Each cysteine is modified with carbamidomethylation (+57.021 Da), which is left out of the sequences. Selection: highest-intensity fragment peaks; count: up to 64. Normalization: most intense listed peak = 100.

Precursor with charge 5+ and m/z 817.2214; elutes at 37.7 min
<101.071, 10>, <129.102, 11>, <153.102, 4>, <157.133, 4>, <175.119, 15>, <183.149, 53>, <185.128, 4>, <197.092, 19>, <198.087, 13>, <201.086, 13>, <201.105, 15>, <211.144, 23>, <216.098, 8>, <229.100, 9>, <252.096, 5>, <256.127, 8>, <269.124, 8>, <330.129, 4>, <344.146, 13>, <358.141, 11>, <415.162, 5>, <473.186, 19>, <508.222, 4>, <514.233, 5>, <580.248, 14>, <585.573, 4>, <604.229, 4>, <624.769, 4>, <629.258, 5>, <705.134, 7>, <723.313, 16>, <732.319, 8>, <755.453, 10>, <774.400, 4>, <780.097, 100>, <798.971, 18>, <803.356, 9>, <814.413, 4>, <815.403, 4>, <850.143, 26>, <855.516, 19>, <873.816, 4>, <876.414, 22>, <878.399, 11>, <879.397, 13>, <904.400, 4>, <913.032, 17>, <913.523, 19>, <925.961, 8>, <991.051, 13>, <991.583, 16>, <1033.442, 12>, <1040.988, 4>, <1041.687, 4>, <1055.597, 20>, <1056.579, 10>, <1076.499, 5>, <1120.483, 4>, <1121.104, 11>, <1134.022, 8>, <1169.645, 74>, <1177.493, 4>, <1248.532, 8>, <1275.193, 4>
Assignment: [Acetyl]-TAEEMKATESGAQSAPLPMEGVDISPKQDEGVLKVIKR
Match probability: 99%
Mass error: -0.1 ppm; Intensity explained: 81%; Taxon: Homo sapiens; Precursor neutral mass: 4081.071 Da
Marked peaks:
101.071: imm Q
175.119: y1
183.149: PL-CO internal
197.092: b2-H2O
198.087: QS-H2O internal
201.086: AE internal
201.105: PM-CO internal
211.144: PL internal
216.098: QS internal
229.100: PM internal
256.127: SAP internal
330.129: AEE internal
344.146: b3
358.141: PME internal
415.162: PMEG internal
473.186: b4
508.222: b9-H2O++
514.233: PMEGV internal
580.248: b11-H2O++
604.229: b5
624.769: b12++
629.258: PMEGVD internal
723.313: b14-H2O++
732.319: b6
755.453: y13++
774.400: y36^5
780.097: y21+++
798.971: y14++
803.356: b7
850.143: y23+++
855.516: y15++
873.816: y24+++
876.414: a8
904.400: b8
913.032: y16++
1033.442: b9
1041.687: y9
1055.597: y19++
1076.499: b31+++
1120.483: b10
1121.104: y20++
1169.645: y21++
1177.493: b11
1248.532: b12

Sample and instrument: Biological source: Homo sapiens. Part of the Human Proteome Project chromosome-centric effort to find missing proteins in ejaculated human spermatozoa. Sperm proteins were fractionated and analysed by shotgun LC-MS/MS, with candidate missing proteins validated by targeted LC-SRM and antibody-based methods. Sample conditions: material: ejaculated spermatozoa. enzyme=trypsin. Which fragmentation method? HCD.